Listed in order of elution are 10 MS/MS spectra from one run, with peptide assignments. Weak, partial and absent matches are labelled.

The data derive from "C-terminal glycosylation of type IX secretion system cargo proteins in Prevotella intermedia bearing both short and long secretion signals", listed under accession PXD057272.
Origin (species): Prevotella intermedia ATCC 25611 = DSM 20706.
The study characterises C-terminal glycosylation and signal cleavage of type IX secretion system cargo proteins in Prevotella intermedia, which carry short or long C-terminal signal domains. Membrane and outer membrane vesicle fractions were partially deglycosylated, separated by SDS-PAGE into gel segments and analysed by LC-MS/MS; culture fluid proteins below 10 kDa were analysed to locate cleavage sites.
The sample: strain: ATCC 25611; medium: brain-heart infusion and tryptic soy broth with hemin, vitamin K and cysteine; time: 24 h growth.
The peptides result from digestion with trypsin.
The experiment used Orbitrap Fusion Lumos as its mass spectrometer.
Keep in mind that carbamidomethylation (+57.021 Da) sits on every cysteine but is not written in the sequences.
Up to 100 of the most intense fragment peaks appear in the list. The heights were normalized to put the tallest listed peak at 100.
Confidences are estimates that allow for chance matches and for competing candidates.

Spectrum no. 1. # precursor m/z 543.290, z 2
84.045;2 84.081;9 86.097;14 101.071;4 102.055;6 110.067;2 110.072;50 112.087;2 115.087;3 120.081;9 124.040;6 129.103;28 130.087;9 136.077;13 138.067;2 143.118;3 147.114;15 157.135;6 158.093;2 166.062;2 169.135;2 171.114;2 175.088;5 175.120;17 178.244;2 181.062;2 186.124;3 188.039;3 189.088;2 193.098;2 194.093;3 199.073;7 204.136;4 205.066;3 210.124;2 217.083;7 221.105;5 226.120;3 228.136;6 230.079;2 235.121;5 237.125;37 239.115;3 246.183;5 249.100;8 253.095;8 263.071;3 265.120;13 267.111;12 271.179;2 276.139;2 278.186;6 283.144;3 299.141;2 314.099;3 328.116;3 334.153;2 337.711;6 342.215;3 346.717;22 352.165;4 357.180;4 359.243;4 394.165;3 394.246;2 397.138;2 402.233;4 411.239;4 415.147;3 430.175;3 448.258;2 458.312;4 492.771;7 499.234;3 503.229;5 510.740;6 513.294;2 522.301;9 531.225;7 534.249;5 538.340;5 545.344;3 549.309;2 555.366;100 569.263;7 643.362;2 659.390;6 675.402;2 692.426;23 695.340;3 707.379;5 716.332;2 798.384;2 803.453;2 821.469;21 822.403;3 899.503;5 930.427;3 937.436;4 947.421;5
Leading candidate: TYEHPVALR (0.99)
Modifications: none | Elemental formula: C49H76N14O14 | Bond coverage: 8 of 8
Annotated peaks: 175.120 is y1; 359.243 is y3; 458.312 is y4; 555.366 is y5; 278.186 is y5++; 692.426 is y6; 346.717 is y6++; 821.469 is y7; 411.239 is y7++; 492.771 is y8++; 265.120 is b2; 394.165 is b3; 531.225 is b4; 798.384 is b7; 158.093 is y1-NH3; 271.179 is y2-NH3; 342.215 is y3-NH3; 538.340 is y5-NH3; 675.402 is y6-NH3; 803.453 is y7-H2O; 402.233 is y7-H2O++; 237.125 is a2; 503.229 is a4; 143.118 is int VA-CO; 171.114 is int VA; 235.121 is int HP; 239.115 is int EH-CO; 249.100 is int EH-H2O; 267.111 is int EH; 430.175 is int YEH; 84.045 is immonium E-H2O; 86.097 is immonium L/I; 102.055 is immonium E; 110.072 is immonium H; 112.087 is immonium R-NH3; 136.077 is immonium Y

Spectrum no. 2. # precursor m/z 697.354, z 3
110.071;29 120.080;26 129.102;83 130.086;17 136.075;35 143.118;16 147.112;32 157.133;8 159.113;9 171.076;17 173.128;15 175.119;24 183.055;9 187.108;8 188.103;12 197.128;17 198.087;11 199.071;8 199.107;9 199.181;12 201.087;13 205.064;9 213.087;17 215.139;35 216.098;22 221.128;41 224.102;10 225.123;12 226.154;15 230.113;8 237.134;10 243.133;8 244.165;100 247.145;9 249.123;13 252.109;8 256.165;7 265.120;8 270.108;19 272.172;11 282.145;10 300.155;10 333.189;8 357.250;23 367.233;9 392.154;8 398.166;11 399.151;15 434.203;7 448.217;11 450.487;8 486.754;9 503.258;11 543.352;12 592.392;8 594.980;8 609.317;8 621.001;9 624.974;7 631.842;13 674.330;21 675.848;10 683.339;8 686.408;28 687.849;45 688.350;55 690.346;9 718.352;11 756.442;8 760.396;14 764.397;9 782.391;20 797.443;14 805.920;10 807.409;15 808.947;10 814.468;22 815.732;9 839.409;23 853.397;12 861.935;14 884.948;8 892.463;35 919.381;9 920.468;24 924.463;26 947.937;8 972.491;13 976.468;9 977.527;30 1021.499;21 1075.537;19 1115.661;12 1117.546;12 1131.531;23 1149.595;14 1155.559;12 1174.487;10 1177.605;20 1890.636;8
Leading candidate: ELGLNDADIKNLM[Oxidation]EENKK (0.90)
Modifications: oxidation on M13 | Elemental formula: C87H148N24O33S | Bond coverage: 8 of 17
Annotated peaks: 147.112 is y1; 1021.499 is y8; 1149.595 is y9; 631.842 is y10++; 782.391 is y13++; 839.409 is y14++; 924.463 is y16++; 243.133 is b2; 300.155 is b3; 129.102 is y1-H2O; 130.086 is y1-NH3; 807.409 is y14-CH4SO++; 892.463 is y16-CH4SO++; 225.123 is b2-H2O; 282.145 is b3-H2O; 215.139 is a2

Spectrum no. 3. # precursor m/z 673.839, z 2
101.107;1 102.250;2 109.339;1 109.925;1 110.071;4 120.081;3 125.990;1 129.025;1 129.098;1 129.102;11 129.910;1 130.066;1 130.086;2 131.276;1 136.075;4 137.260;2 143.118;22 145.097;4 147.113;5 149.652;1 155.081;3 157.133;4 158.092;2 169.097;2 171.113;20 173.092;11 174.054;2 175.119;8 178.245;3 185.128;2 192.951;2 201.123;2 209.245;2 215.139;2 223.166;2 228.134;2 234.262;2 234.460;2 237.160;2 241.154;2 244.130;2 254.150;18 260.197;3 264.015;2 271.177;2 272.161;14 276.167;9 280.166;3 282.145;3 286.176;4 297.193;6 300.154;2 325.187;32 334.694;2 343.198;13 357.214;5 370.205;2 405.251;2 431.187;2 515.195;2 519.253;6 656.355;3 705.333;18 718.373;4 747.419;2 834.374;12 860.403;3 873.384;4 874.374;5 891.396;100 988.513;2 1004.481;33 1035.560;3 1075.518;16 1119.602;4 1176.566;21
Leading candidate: AVTAIGEWNETR (0.99)
Modifications: none | Elemental formula: C58H91N17O20 | Bond coverage: 9 of 11
Annotated peaks: 175.119 is y1; 276.167 is y2; 519.253 is y4; 705.333 is y5; 834.374 is y6; 891.396 is y7; 1004.481 is y8; 1075.518 is y9; 1176.566 is y10; 171.113 is b2; 272.161 is b3; 343.198 is b4; 158.092 is y1-NH3; 873.384 is y7-H2O; 874.374 is y7-NH3; 254.150 is b3-H2O; 325.187 is b4-H2O; 143.118 is a2; 145.097 is int TA-CO; 155.081 is int TA-H2O; 157.133 is int AI-CO; 173.092 is int TA; 185.128 is int AI; 201.123 is int VT; 282.145 is int IGE-H2O; 286.176 is int TAI; 300.154 is int IGE

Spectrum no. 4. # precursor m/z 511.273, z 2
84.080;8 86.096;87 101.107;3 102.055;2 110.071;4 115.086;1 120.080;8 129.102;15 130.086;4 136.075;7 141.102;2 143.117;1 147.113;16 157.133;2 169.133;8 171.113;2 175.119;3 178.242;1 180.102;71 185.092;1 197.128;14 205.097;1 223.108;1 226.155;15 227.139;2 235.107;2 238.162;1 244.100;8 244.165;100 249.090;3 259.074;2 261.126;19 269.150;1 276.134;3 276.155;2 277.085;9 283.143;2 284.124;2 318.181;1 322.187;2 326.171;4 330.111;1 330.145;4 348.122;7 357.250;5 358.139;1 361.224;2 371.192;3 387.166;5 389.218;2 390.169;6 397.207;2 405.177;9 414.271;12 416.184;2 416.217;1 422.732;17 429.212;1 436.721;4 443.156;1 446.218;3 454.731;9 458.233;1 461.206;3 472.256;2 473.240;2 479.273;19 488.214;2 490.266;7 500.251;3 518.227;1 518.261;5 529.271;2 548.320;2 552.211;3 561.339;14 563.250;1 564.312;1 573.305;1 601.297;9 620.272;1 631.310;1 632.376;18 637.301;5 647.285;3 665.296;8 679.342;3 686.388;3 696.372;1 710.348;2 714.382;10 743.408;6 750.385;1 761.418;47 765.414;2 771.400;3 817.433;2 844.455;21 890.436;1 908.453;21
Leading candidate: IM[Oxidation]EAFGLPK (0.99)
Modifications: oxidation on M2 | Elemental formula: C47H76N10O13S | Bond coverage: 8 of 8
Annotated peaks: 147.113 is y1; 244.165 is y2; 357.250 is y3; 414.271 is y4; 561.339 is y5; 632.376 is y6; 761.418 is y7; 908.453 is y8; 454.731 is y8++; 261.126 is b2; 390.169 is b3; 461.206 is b4; 665.296 is b6; 129.102 is y1-H2O; 130.086 is y1-NH3; 226.155 is y2-H2O; 227.139 is y2-NH3; 743.408 is y7-H2O; 844.455 is y8-CH4SO; 890.436 is y8-H2O; 422.732 is y8-CH4SO++; 446.218 is y8-NH3++; 197.128 is b2-CH4SO; 326.171 is b3-CH4SO; 397.207 is b4-CH4SO; 601.297 is b6-CH4SO; 647.285 is b6-H2O; 714.382 is b7-CH4SO; 637.301 is a6; 479.273 is parent-CH4SO++; 143.117 is int GL-CO; 171.113 is int GL; 205.097 is int FG; 249.090 is int M[Oxidation]E-CO; 259.074 is int M[Oxidation]E-H2O; 276.134 is int AFG; 277.085 is int M[Oxidation]E; 318.181 is int FGL; 330.111 is int M[Oxidation]EA-H2O; 348.122 is int M[Oxidation]EA; 389.218 is int AFGL; 405.177 is int EAFG; 84.080 is immonium K-NH3; 86.096 is immonium L/I; 101.107 is immonium K; 102.055 is immonium E; 120.080 is immonium F

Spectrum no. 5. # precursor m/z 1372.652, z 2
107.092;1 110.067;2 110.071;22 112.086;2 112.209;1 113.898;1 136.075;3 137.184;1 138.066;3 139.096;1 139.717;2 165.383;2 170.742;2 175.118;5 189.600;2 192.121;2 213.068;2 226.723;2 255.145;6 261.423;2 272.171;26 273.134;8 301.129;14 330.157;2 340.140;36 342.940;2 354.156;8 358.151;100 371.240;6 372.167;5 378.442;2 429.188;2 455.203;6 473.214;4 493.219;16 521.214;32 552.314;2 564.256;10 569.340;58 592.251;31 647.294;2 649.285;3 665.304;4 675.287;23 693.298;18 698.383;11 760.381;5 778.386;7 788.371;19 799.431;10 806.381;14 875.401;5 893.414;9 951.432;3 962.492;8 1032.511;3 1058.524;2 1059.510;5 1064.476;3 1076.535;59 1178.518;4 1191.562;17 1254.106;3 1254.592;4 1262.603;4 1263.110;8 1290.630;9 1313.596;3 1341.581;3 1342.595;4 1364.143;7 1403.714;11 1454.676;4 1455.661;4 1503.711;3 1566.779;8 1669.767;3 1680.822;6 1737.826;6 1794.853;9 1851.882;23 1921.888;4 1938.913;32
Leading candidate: GYHYATLSGGGNYLVDNYTEPTVPR (0.99)
Modifications: none | Elemental formula: C123H178N32O40 | Bond coverage: 22 of 24
Annotated peaks: 175.118 is y1; 272.171 is y2; 371.240 is y3; 569.340 is y5; 698.383 is y6; 799.431 is y7; 962.492 is y8; 1076.535 is y9; 1191.562 is y10; 1290.630 is y11; 1403.714 is y12; 1566.779 is y13; 1680.822 is y14; 1737.826 is y15; 1794.853 is y16; 1851.882 is y17; 1938.913 is y18; 1262.603 is y23++; 358.151 is b3; 521.214 is b4; 592.251 is b5; 693.298 is b6; 806.381 is b7; 893.414 is b8; 1064.476 is b11; 1178.518 is b12; 1341.581 is b13; 1454.676 is b14; 255.145 is y2-NH3; 552.314 is y5-NH3; 1058.524 is y9-H2O; 1059.510 is y9-NH3; 1921.888 is y18-NH3; 340.140 is b3-H2O; 675.287 is b6-H2O; 788.371 is b7-H2O; 875.401 is b8-H2O; 330.157 is a3; 493.219 is a4; 564.256 is a5; 665.304 is a6; 778.386 is a7; 1313.596 is a13; 1364.143 is parent-NH3++; 273.134 is int YH-CO; 301.129 is int YH; 372.167 is int HYA; 473.214 is int HYAT; 110.071 is immonium H; 112.086 is immonium R-NH3; 136.075 is immonium Y; 1263.110 is y23++ isotope; 1342.595 is b13 isotope

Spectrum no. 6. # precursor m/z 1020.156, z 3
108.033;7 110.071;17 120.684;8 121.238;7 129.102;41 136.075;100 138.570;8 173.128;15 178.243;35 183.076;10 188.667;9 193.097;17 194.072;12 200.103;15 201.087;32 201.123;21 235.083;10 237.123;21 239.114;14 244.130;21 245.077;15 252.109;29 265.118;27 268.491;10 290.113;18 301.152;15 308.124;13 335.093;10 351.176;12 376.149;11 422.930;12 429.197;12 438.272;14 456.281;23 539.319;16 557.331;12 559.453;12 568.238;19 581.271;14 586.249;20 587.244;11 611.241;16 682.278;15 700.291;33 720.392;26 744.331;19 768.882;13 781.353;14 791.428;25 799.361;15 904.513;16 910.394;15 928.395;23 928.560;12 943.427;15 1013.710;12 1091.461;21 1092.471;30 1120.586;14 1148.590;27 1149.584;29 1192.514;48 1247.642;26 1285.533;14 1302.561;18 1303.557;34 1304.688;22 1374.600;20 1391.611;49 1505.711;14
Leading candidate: VDKLTYALDEVGYSIAQTYEVNHTEEA (0.99)
Modifications: none | Elemental formula: C135H204N32O49 | Bond coverage: 15 of 26
Annotated peaks: 586.249 is y5; 700.291 is y6; 799.361 is y7; 928.395 is y8; 1091.461 is y9; 1192.514 is y10; 1391.611 is y12; 456.281 is b4; 557.331 is b5; 720.392 is b6; 791.428 is b7; 904.513 is b8; 1148.590 is b10; 1247.642 is b11; 1304.688 is b12; 201.087 is y2-H2O; 568.238 is y5-H2O; 682.278 is y6-H2O; 781.353 is y7-H2O; 910.394 is y8-H2O; 1302.561 is y11-H2O; 1303.557 is y11-NH3; 1374.600 is y12-NH3; 744.331 is y13-NH3++; 438.272 is b4-H2O; 539.319 is b5-H2O; 768.882 is b14-H2O++; 1120.586 is a10; 173.128 is int SI-CO; 200.103 is int AQ; 201.123 is int SI; 237.123 is int TY-CO; 239.114 is int HT; 244.130 is int DK; 245.077 is int DE; 252.109 is int NH; 265.118 is int TY; 290.113 is int GYS-H2O; 301.152 is int AQT; 308.124 is int GYS; 351.176 is int VNH; 429.197 is int ALDE; 110.071 is immonium H; 136.075 is immonium Y; 1149.584 is b10 isotope

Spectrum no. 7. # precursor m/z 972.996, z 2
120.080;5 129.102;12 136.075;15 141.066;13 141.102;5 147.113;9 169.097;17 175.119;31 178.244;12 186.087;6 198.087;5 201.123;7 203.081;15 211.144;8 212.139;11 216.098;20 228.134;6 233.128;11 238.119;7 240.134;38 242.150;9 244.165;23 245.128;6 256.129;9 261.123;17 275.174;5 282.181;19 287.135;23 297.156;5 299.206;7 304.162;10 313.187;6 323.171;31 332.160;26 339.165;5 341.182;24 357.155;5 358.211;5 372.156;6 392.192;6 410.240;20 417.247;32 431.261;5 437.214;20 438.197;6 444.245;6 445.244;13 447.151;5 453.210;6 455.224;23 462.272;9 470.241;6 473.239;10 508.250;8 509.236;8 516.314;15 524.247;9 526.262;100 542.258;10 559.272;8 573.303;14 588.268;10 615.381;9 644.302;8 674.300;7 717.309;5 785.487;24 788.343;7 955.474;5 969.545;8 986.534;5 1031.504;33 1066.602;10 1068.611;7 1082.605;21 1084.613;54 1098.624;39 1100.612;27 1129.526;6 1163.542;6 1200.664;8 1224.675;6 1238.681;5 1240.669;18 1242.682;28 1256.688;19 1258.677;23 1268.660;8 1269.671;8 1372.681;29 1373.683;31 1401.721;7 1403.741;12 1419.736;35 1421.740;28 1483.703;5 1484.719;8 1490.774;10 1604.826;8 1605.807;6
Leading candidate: YPALQPLMPFIDDEAPK (0.99)
Modifications: none | Elemental formula: C91H137N19O26S | Bond coverage: 10 of 16
Annotated peaks: 147.113 is y1; 244.165 is y2; 444.245 is y4; 559.272 is y5; 674.300 is y6; 1031.504 is y9; 1372.681 is y12; 261.123 is b2; 332.160 is b3; 445.244 is b4; 573.303 is b5; 129.102 is y1-H2O; 1484.719 is b13-NH3; 233.128 is a2; 304.162 is a3; 417.247 is a4; 120.080 is immonium F; 136.075 is immonium Y; 1373.683 is y12 isotope

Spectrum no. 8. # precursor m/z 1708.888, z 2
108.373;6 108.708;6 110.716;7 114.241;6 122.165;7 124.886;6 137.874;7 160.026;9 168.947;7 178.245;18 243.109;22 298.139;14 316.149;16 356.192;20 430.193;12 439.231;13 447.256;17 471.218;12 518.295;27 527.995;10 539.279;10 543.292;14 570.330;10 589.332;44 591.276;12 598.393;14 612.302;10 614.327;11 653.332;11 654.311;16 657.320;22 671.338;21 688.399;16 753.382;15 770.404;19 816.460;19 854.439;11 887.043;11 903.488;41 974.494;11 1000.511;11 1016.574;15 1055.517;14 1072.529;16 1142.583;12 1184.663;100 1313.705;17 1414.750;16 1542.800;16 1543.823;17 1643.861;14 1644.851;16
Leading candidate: VSEVNQITFAAPAFVQATGATEPALSGAVAATAAGK (0.90)
Modifications: none | Elemental formula: C151H242N40O50 | Bond coverage: 15 of 35
Annotated peaks: 447.256 is y5; 518.295 is y6; 589.332 is y7; 688.399 is y8; 816.460 is y10; 903.488 is y11; 1016.574 is y12; 1184.663 is y14; 1313.705 is y15; 1414.750 is y16; 1542.800 is y18; 1643.861 is y19; 316.149 is b3; 657.320 is b6; 770.404 is b7; 298.139 is b3-H2O; 753.382 is b7-NH3; 1000.511 is b9-H2O; 1072.529 is b10-NH3; 1142.583 is b11-H2O; 243.109 is int NQ; 356.192 is int NQI; 430.193 is int SEVN; 471.218 is int EVNQ; 543.292 is int PAFVQ; 614.327 is int PAFVQA; 1644.851 is y19 isotope

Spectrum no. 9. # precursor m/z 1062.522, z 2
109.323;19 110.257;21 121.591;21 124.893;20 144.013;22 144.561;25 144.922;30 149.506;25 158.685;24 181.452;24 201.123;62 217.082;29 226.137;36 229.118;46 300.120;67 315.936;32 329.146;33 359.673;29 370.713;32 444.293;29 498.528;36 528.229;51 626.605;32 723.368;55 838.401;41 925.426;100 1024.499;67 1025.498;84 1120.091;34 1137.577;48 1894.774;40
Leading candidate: DISETIEAQIVSDYNDALK (0.90)
Modifications: none | Elemental formula: C91H146N22O36 | Bond coverage: 6 of 18
Annotated peaks: 723.368 is y6; 838.401 is y7; 925.426 is y8; 1024.499 is y9; 1137.577 is y10; 229.118 is b2; 528.229 is b5-H2O; 201.123 is a2; 329.146 is int EAQ; 1025.498 is y9 isotope

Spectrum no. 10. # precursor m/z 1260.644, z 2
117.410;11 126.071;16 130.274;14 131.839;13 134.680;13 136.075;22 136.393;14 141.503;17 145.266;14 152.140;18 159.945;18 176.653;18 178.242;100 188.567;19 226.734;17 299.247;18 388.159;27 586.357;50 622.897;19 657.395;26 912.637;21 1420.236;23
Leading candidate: DSGFSIFYM[Oxidation]AINIGALFAPTAAVK (0.60)
Annotated peaks: 586.357 is y6; 657.395 is y7; 136.075 is immonium Y